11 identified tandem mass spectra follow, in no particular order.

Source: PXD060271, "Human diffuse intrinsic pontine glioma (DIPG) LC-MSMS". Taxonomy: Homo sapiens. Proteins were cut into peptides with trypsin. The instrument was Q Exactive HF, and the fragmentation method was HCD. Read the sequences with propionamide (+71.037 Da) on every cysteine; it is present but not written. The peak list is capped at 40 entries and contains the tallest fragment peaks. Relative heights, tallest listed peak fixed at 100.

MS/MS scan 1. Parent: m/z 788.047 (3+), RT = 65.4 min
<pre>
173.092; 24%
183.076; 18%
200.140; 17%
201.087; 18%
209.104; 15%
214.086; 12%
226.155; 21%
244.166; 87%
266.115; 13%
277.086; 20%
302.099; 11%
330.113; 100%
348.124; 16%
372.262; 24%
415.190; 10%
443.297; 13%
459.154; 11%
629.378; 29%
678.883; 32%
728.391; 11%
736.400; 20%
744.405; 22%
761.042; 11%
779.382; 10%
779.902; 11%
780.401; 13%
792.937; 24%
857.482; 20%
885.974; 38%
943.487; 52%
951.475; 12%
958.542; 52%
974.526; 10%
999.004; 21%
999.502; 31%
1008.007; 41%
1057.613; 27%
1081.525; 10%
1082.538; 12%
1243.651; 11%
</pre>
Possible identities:
1. EAM[Oxidation]EDGEIDGNKVTLDWAKPK, probability 0.99
Molecular formula: C101H160N26O37S; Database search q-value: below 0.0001; Taxon: Homo sapiens; Observed mass: 2361.119 Da
Assigned peaks: a(2) at 173.092, b(2)-18 at 183.076, AK internal at 200.140, b(2) at 201.087, y(2)-18 at 226.155, y(2) at 244.166, M[Oxidation]E internal at 277.086, EDG internal at 302.099, b(3)-18 at 330.113, b(3) at 348.124, y(3) at 372.262, y(4) at 443.297, b(4)-18 at 459.154, y(5) at 629.378, y(12)^2 at 678.883, y(13)^2 at 736.400, y(6) at 744.405, y(14)^2 at 792.937, y(7) at 857.482, y(16)^2 at 885.974, y(17)^2 at 943.487, y(8) at 958.542, y(18)-18^2 at 999.004, y(18)-17^2 at 999.502, y(18)^2 at 1008.007, y(9) at 1057.613, y(19)^2 at 1081.525

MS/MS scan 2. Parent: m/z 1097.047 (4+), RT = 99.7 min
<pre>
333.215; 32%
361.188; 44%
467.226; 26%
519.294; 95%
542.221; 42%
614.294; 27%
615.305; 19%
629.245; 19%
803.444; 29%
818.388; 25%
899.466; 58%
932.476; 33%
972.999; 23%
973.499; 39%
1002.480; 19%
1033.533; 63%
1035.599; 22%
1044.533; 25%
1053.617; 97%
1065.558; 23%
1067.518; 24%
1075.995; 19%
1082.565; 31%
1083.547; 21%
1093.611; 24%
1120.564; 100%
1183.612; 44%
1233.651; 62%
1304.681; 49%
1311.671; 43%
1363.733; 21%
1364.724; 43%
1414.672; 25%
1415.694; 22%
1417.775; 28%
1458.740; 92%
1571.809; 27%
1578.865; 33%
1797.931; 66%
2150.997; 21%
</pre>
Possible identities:
1. NFVQTDLPFHPLTQMMYSPQNSDYLLALSTENGLWVSK, probability 0.90
Molecular formula: C199H298N48O60S2; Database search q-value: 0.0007; Taxon: Homo sapiens; Observed mass: 4384.159 Da
Assigned peaks: y(3) at 333.215, b(3) at 361.188, y(4) at 519.294, PQNSD internal at 542.221, y(7) at 803.444, y(8) at 932.476, y(9) at 1033.533, b(18)^2 at 1075.995, y(10) at 1120.564, y(11) at 1233.651, y(12) at 1304.681, y(13) at 1417.775, b(18) at 2150.997

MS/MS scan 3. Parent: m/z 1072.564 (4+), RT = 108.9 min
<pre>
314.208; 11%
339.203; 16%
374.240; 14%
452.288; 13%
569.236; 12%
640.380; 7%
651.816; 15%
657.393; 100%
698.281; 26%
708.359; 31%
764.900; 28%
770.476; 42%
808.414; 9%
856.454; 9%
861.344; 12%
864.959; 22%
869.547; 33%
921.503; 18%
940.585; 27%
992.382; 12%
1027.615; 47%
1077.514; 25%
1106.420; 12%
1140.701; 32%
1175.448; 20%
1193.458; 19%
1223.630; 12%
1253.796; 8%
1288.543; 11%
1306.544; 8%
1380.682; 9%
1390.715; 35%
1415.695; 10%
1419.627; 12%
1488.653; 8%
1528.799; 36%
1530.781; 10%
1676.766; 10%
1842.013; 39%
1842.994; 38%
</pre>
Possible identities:
1. SLLPADCQIHLQPQLIPPNMEEYMNSLLSAVLPSVLNK, probability 0.90
Molecular formula: C191H312N48O57S3; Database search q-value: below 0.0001; Taxon: Homo sapiens; Observed mass: 4286.227 Da
Assigned peaks: b(3) at 314.208, LQP internal at 339.203, y(3) at 374.240, PQLI internal at 452.288, PPNME internal at 569.236, y(6) at 657.393, PPNMEE internal at 698.281, y(7) at 770.476, b(14)^2 at 808.414, b(15)-17^2 at 856.454, b(15)^2 at 864.959, y(8) at 869.547, b(16)^2 at 921.503, y(9) at 940.585, y(10) at 1027.615, y(11) at 1140.701, y(22)^2 at 1223.630, y(12) at 1253.796, b(12) at 1390.715, b(16) at 1842.013

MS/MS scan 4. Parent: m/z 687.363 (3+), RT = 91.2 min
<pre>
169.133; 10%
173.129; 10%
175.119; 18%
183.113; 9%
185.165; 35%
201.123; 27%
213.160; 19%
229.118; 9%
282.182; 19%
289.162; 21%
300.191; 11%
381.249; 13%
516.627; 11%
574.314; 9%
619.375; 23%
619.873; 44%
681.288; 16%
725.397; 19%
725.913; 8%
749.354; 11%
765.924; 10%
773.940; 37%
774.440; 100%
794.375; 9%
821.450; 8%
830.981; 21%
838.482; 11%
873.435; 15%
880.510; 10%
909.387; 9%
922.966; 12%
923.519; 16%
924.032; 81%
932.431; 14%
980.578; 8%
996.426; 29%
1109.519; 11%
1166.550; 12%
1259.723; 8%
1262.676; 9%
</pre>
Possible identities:
1. LQNGLQALLISDLSNM[Oxidation]EGK, probability 0.90
Molecular formula: C87H150N24O31S; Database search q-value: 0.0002; Taxon: Homo sapiens; Observed mass: 2059.067 Da
Assigned peaks: y(6) at 681.288, b(7) at 725.397, y(7) at 794.375, b(8)-17 at 821.450, b(8) at 838.482, y(9)-64 at 932.431, y(9) at 996.426, y(10) at 1109.519

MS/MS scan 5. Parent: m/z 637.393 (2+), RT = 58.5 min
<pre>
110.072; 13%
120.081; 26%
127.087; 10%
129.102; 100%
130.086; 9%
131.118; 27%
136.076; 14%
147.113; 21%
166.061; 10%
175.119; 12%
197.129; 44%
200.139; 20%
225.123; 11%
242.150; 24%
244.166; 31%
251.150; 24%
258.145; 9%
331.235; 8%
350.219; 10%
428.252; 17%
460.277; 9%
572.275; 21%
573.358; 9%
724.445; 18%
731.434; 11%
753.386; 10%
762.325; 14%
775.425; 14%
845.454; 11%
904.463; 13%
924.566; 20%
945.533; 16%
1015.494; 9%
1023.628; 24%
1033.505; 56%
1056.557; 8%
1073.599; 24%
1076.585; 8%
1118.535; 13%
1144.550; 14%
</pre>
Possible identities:
1. IHVSIPNRIPK, probability 0.99
Molecular formula: C58H100N18O14; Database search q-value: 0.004; Taxon: Homo sapiens; Observed mass: 1272.771 Da
Assigned peaks: immonium H at 110.072, y(1)-18 at 129.102, y(1)-17 at 130.086, y(1) at 147.113, y(2) at 244.166, b(2) at 251.150, b(3) at 350.219, y(6) at 724.445, y(8) at 924.566, y(9) at 1023.628

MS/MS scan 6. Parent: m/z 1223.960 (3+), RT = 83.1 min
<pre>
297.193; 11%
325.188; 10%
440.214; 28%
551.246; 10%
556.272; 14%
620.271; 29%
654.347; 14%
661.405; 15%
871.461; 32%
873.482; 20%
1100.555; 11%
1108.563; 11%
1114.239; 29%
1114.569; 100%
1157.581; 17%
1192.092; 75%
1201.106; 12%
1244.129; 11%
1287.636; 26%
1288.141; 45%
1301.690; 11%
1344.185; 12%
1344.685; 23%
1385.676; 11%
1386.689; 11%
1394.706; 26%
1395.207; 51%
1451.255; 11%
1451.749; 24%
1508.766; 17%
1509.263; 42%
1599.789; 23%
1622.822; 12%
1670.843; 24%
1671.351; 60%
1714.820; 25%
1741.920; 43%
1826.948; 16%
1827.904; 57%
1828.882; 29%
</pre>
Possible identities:
1. SIEPGGIDITLSSSLSQAGDPITEGNKEPDKTWVK, probability 0.90
Molecular formula: C159H257N41O58; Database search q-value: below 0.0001; Taxon: Homo sapiens; Observed mass: 3668.858 Da
Assigned peaks: PGGI internal at 325.188, PGGID internal at 440.214, b(7) at 654.347, y(5) at 661.405, y(15)^2 at 871.461, y(7) at 873.482, y(20)^2 at 1100.555, y(32)^3 at 1114.239, y(32)^3 M+1 at 1114.569, y(22)-17^2 at 1192.092, y(23)^2 at 1244.129, y(24)^2 at 1287.636, y(24)^2 M+1 at 1288.141, y(11) at 1301.690, y(25)^2 at 1344.185, y(25)^2 M+1 at 1344.685, y(26)^2 at 1394.706, y(26)^2 M+1 at 1395.207, y(27)^2 at 1451.255, y(27)^2 M+1 at 1451.749, y(28)^2 at 1508.766, y(28)^2 M+1 at 1509.263, y(32)^2 at 1670.843, y(32)^2 M+1 at 1671.351, y(15) at 1741.920

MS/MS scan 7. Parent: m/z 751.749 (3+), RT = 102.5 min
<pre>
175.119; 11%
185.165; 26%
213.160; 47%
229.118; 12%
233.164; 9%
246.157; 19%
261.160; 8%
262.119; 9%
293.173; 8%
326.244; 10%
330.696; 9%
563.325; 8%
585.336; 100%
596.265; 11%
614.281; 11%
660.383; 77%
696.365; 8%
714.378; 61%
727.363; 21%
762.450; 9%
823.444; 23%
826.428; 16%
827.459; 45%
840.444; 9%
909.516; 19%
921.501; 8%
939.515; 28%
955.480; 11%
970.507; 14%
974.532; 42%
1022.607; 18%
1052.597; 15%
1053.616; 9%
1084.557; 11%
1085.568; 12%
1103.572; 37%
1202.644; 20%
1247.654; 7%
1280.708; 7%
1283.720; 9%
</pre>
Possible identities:
1. LVGIHELFLFNFYPFLQR, probability 0.99
Molecular formula: C113H161N25O24; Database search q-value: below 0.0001; Taxon: Homo sapiens; Observed mass: 2252.225 Da
Assigned peaks: y(1) at 175.119, a(2) at 185.165, b(2) at 213.160, LF-28 internal at 233.164, LF internal at 261.160, FN internal at 262.119, y(5)^2 at 330.696, y(4) at 563.325, b(10)^2 at 585.336, y(5) at 660.383, b(7) at 762.450, y(6) at 823.444, b(8) at 909.516, y(7) at 970.507, b(9) at 1022.607, y(8) at 1084.557, y(8) M+1 at 1085.568, b(11) at 1283.720

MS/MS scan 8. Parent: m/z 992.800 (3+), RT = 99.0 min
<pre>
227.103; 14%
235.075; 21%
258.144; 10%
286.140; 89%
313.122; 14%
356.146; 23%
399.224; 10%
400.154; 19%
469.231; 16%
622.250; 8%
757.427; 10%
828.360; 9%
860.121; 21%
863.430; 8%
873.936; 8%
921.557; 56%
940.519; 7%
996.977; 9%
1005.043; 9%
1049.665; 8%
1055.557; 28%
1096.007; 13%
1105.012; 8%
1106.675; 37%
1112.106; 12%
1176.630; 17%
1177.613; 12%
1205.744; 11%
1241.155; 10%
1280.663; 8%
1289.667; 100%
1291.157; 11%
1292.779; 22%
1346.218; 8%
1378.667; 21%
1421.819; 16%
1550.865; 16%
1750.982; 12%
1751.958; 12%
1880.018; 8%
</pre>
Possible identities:
1. ERTELKPDFFDPASIMDESVLGVSM[Oxidation]F, probability 0.90
Molecular formula: C132H202N30O44S2; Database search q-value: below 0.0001; Taxon: Homo sapiens; Observed mass: 2975.378 Da
Assigned peaks: y(2) at 313.122, y(3) at 400.154, b(6) at 757.427, b(15)^2 at 873.936, b(17)^2 at 996.977, b(19)-18^2 at 1096.007, b(19)^2 at 1105.012, b(11) at 1378.667

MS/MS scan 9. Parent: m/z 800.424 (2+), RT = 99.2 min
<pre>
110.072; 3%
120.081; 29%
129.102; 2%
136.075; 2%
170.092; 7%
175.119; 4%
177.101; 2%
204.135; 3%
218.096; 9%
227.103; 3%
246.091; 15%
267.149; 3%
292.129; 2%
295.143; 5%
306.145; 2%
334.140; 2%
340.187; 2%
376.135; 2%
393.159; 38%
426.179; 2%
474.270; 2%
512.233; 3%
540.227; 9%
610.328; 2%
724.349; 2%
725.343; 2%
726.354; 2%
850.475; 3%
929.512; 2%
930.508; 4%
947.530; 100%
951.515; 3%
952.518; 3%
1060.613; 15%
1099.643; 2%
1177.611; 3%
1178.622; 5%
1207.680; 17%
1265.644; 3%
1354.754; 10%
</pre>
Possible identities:
1. NMFFIPSGLAVFTR, probability 0.99
Molecular formula: C76H114N18O18S; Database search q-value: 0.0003; Taxon: Homo sapiens; Observed mass: 1598.833 Da
Assigned peaks: immonium F at 120.081, y(1) at 175.119, a(2) at 218.096, b(2) at 246.091, FF-28 internal at 267.149, FF internal at 295.143, b(3)-17 at 376.135, b(3) at 393.159, y(9)^2 at 474.270, a(4) at 512.233, b(4) at 540.227, y(8) at 850.475, y(9)-18 at 929.512, y(9)-17 at 930.508, y(9) at 947.530, y(10) at 1060.613, b(11) at 1177.611, y(11) at 1207.680, y(12) at 1354.754

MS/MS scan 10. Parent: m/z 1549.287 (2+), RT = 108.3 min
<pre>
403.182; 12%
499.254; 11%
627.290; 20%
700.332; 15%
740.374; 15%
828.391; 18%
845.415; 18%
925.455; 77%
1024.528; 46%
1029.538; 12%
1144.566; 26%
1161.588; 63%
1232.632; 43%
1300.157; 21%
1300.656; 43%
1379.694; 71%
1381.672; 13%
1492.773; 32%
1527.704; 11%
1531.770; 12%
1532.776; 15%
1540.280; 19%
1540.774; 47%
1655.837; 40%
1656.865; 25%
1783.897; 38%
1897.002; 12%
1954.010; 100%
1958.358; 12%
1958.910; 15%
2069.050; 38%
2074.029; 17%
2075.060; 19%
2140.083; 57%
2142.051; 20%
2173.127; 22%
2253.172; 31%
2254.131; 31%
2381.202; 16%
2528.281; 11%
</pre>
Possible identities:
1. LGNVDAFQLADGLQYIFAHVGQLTGMYR, probability 0.99
Molecular formula: C141H213N37O40S; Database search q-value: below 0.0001; Taxon: Homo sapiens; Observed mass: 3096.559 Da
Assigned peaks: b(5) at 499.254, y(5) at 627.290, b(7)-17 at 700.332, y(6) at 740.374, b(8)-17 at 828.391, b(8) at 845.415, y(8) at 925.455, y(9) at 1024.528, b(10) at 1029.538, b(11) at 1144.566, y(10) at 1161.588, y(11) at 1232.632, y(23)^2 at 1300.157, y(23)^2 M+1 at 1300.656, y(12) at 1379.694, y(13) at 1492.773, precursor-18^2 at 1540.280, precursor-17^2 at 1540.774, y(14) at 1655.837, y(15) at 1783.897, y(16) at 1897.002, y(17) at 1954.010, y(18) at 2069.050, b(19) at 2074.029, y(19) at 2140.083, b(20) at 2173.127, y(20) at 2253.172, y(21) at 2381.202, y(22) at 2528.281

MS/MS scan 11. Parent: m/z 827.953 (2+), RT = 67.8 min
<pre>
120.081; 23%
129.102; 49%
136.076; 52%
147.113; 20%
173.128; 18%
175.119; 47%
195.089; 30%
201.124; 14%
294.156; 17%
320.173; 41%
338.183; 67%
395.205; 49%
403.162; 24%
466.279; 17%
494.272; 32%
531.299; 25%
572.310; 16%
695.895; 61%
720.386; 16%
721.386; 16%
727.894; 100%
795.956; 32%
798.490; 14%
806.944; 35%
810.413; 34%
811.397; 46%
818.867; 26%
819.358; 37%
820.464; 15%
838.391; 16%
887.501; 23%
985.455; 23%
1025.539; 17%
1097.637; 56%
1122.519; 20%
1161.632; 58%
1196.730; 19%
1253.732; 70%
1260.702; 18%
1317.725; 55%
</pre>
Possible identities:
1. SIHGVGELM[Oxidation]TQVVLR, probability 0.90
Molecular formula: C71H123N21O22S; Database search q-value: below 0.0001; Taxon: Homo sapiens; Observed mass: 1653.891 Da
Assigned peaks: a(2) at 173.128, y(1) at 175.119, b(2) at 201.124, HGV internal at 294.156, b(3)-18 at 320.173, b(3) at 338.183, b(4) at 395.205, a(5) at 466.279, b(5) at 494.272, y(10)-18^2 at 572.310, y(13)-64^2 at 695.895, y(13)^2 at 727.894, precursor-64^2 at 795.956, y(7)-64 at 798.490, y(10)-64 at 1097.637, y(10) at 1161.632, y(12)-64 at 1253.732, y(11) at 1260.702, y(12) at 1317.725